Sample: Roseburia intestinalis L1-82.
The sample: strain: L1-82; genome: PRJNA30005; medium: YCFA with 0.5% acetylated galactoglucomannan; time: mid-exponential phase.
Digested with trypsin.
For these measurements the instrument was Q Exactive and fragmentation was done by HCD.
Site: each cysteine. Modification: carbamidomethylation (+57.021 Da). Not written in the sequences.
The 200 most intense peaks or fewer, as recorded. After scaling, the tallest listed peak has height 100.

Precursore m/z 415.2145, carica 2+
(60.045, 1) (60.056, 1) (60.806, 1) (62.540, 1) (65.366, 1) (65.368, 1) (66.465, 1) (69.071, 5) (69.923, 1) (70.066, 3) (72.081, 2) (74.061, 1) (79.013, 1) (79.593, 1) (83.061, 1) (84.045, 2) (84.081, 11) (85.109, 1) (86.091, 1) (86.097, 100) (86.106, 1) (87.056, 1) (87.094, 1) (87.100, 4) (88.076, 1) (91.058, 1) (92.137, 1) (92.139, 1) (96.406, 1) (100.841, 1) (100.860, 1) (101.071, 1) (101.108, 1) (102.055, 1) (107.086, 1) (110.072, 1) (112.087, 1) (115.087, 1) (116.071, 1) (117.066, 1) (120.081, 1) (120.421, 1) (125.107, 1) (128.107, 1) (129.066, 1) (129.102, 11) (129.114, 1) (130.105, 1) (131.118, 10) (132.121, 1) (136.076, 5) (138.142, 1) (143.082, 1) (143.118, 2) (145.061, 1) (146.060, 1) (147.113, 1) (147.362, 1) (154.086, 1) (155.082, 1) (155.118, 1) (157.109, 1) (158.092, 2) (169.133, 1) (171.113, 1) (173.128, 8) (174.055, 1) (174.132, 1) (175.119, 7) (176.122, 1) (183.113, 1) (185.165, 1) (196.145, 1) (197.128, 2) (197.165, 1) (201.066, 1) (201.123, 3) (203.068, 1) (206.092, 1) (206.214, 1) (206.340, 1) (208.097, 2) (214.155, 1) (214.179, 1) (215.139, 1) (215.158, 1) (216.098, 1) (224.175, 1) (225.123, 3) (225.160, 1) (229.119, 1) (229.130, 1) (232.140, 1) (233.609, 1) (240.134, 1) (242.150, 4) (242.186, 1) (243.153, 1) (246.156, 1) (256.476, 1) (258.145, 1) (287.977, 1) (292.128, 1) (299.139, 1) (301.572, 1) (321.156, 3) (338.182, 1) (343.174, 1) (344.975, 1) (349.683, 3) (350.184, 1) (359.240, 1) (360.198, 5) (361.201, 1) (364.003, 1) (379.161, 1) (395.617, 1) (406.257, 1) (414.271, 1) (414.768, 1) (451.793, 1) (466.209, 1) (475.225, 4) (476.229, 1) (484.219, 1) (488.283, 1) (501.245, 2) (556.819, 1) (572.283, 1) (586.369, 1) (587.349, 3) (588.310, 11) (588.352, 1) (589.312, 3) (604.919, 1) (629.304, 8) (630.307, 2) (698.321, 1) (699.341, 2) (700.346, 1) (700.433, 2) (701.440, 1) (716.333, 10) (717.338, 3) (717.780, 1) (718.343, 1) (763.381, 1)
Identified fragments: 86.10 imm. L/I, 716.33 y6, 173.13 a2, 629.30 y5, 175.12 y1, 136.08 imm. Y, 717.34 y6 iso1, 201.12 b2, 321.16 y2-NH3, 158.09 y1-NH3, 630.31 y5 iso1, 501.25 y3, 338.18 y2, 216.10 internal SGA, 101.07 internal GA-CO, 145.06 internal SG, 572.28 y4, 484.22 y3-NH3, 129.07 internal GA, 379.16 internal SGAY, 60.05 imm. S, 240.13 b3-H2O, 292.13 internal GAY, 174.13 a2 iso1, 112.09 imm. R-NH3, 183.11 b2-H2O, 157.11 y1-H2O, 718.34 y6 iso2, 698.32 y6-H2O, 176.12 y1 iso1, 117.07 internal SG-CO, 258.15 b3, 129.11 imm. R
Proposed peptide: ISGAYYR
Confidence: very strong, 99%
Mods: none; Molecular formula: C38H56N10O11; Theoretical neutral mass: 828.4130 Da; Precursor mass error: +1.7 ppm; Matched intensity: 57%; Backbone bonds with an ion: 6 of 6; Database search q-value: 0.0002
Another precursor seems to contribute: KLVEIAR [z=2] - 242.19 b2, 246.16 y2, 359.24 y3, 488.28 y4, 587.35 y5, 700.43 y6